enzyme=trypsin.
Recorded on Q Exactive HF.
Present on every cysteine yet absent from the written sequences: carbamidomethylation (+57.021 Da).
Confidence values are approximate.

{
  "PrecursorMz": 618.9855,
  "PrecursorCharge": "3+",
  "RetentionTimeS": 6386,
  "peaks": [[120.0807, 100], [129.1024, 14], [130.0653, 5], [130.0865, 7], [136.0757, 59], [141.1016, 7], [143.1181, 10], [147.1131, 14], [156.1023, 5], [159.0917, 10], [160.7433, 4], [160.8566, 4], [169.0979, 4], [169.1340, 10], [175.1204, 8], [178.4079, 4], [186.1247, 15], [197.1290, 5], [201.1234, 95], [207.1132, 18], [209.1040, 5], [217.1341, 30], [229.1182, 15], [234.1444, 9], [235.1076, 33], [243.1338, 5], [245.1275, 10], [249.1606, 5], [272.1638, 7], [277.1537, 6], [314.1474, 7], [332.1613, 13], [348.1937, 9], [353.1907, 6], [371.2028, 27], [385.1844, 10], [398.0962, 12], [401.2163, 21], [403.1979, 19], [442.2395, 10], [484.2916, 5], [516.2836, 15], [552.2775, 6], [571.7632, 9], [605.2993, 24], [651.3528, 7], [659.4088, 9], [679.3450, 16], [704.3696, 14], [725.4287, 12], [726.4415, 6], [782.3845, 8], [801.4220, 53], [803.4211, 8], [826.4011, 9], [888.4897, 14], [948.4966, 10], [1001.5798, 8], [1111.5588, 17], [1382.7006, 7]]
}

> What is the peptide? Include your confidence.
DIPFSAIYFPVYAHSK (0.99)

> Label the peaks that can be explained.
120.08 [imm. F], 129.10 [y(1)-H2O], 130.09 [y(1)-NH3], 136.08 [imm. Y], 147.11 [y(1)], 169.13 [int PV-CO], 197.13 [int PV], 201.12 [a(2)], 207.11 [int FS-CO], 209.10 [int AH], 217.13 [int PF-CO], 229.12 [b(2)], 234.14 [y(2)], 235.11 [int FS], 245.13 [int PF], 249.16 [int IY-CO], 277.15 [int IY], 314.15 [int PFS-H2O], 332.16 [int PFS], 348.19 [int AIY], 353.19 [y(3)-H2O], 371.20 [y(3)], 401.22 [y(7)++], 403.20 [int PFSA], 442.24 [y(4)], 516.28 [int PFSAI], 605.30 [y(5)], 679.35 [int PFSAIY], 704.37 [y(6)], 801.42 [y(7)], 948.50 [y(8)], 1111.56 [y(9)], 1382.70 [y(12)]

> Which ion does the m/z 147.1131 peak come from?
Peak m/z 147.1131 -> y(1): the last residue (K), charge 1+.

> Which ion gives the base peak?
That's imm. F at m/z 120.0807, in other words the immonium ion of phenylalanine.

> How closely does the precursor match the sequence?
The calculated m/z is 618.9857, so the error is -0.3 ppm.

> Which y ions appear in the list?
y1, y2, y3, y4, y5, y6, y7, y8, y9 and y12.